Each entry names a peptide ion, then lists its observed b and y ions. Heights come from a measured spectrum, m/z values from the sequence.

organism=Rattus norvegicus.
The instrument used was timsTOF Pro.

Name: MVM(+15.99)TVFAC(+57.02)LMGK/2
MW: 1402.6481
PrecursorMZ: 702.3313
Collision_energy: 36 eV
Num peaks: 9
231.12 98 b2
378.15 53 b3
479.20 48 b4
578.27 100 b5
679.33 57 y6
826.40 57 y7
925.46 20 y8
956.40 39 b8
1026.51 23 y9

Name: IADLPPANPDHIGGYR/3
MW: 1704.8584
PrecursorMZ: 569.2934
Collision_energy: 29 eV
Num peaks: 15
300.16 21 b3
413.24 24 b4
514.75 25 y9 2+
550.27 21 y10 2+
565.31 17 y5
598.79 18 y11 2+
647.32 100 y12 2+
702.37 3 y6
703.86 24 y13 2+
761.38 20 y14 2+
796.89 31 y15 2+
914.45 3 y8
1028.49 15 y9
1099.53 15 y10
1196.58 6 y11

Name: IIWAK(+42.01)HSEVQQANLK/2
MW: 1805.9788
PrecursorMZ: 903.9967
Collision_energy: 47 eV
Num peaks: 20
260.20 34 y2
374.24 100 y3
413.25 22 b3
445.28 46 y4
484.29 41 b4
573.34 38 y5
654.40 48 b5
701.39 70 y6
791.46 34 b6
800.46 11 y7
878.49 64 b7
929.51 28 y8
1007.53 44 b8
1016.54 72 y9
1106.60 28 b9
1153.60 29 y10
1234.66 13 b10
1323.70 24 y11
1362.72 30 b11
1660.88 23 b14

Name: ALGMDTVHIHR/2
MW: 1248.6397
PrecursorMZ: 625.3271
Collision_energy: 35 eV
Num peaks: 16
242.15 70 b3
312.18 67 y2
373.19 45 b4
425.26 91 y3
488.22 36 b5
562.32 75 y4
589.27 57 b6
661.39 65 y5
688.33 17 b7
762.44 100 y6
825.39 49 b8
877.46 46 y7
938.48 45 b9
1008.50 9 y8
1065.53 52 y9
1075.54 35 b10

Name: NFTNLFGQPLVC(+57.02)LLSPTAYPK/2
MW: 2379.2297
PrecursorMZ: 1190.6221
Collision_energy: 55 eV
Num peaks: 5
407.23 49 y3
590.29 98 b5
676.37 85 y6
763.40 100 y7
989.57 66 y9

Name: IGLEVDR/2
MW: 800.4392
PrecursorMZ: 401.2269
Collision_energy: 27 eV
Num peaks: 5
389.21 100 y3
413.24 67 b4
518.26 62 y4
631.34 38 y5
688.36 37 y6

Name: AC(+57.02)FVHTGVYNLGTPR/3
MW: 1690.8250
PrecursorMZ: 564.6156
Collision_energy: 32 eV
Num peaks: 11
272.17 44 y2
379.14 63 b3
543.32 42 y5
657.35 100 y12 2+
657.37 46 y6
716.32 11 b6
773.34 58 b7
820.43 58 y7
872.41 27 b8
1035.47 38 b9
1077.57 44 y10

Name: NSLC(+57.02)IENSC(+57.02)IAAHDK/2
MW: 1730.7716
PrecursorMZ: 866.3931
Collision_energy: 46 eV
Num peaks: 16
262.14 62 y2
315.17 87 b3
399.20 19 y3
470.24 65 y4
475.20 93 b4
541.27 98 y5
654.36 62 y6
717.32 24 b6
814.39 100 y7
901.42 44 y8
918.40 24 b8
1015.46 54 y9
1144.51 22 y10
1257.59 98 y11
1417.62 50 y12
1530.70 38 y13

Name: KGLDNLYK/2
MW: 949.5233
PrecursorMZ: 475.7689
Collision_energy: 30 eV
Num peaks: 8
310.18 100 y2
414.23 77 b4
528.28 57 b5
641.36 50 b6
652.33 71 y5
765.41 48 y6
804.43 43 b7
822.44 90 y7